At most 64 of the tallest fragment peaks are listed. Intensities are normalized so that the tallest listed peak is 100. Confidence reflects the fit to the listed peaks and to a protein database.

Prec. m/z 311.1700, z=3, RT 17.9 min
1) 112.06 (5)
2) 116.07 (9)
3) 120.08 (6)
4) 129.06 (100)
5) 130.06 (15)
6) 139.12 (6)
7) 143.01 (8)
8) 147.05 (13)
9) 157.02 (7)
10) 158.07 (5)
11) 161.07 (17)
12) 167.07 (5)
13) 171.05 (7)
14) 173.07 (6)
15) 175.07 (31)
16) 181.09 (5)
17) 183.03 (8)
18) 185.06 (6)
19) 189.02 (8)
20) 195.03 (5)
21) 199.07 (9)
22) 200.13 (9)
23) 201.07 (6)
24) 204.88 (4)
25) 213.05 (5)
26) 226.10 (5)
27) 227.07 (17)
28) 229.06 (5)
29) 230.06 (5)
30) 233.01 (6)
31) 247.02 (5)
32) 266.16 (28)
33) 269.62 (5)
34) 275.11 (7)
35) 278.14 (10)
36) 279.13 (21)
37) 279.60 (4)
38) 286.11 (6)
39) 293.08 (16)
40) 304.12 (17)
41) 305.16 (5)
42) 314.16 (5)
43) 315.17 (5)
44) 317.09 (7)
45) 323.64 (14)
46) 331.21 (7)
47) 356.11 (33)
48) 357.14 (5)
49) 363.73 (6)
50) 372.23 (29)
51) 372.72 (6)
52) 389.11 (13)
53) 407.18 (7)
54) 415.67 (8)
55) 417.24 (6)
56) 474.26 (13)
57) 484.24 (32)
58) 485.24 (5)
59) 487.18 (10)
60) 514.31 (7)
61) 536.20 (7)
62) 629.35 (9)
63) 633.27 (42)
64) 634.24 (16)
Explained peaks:
* 161.07 = a2
* 175.07 = y1
* 189.02 = b2
* 266.16 = y4 2+
* 286.11 = b3
* 323.64 = y5 2+
* 331.21 = y2
* 372.23 = y6 2+
* 415.67 = y7 2+
Ranked matches:
* TSPDSLRR (almost certain)
Elemental formula: C37H66N14O14 | Calculated mass: 930.4883 Da | Share of listed intensity explained: 20% | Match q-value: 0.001 | From protein: Serine/arginine-rich splicing factor 8 (SRSF8, Q9BRL6) | Organism: Homo sapiens | Residues the ladder does not order: S5-L6

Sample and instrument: Species of origin: Homo sapiens. Protease: trypsin. Acquisition details: instrument Orbitrap Fusion Lumos, fragmentation HCD. The fragment scans are low resolution (about ±0.5 m/z).